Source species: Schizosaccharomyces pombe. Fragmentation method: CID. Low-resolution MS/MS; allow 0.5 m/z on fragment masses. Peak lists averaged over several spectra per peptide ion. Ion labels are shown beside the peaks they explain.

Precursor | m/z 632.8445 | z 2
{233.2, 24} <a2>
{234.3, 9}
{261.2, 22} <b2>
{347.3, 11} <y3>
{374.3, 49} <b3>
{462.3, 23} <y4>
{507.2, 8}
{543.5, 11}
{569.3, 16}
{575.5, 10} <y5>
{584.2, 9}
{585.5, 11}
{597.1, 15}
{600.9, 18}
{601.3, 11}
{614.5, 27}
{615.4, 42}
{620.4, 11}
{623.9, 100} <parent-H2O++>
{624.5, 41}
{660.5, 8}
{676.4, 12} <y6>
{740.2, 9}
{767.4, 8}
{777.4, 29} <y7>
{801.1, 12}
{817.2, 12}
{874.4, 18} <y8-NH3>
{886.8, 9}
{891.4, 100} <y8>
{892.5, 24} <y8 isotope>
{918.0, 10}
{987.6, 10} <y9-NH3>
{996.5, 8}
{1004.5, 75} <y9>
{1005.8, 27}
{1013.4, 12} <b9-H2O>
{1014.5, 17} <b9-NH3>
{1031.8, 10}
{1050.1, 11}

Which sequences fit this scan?
1. M[Oxidation]LLNTTLDISK (almost certain)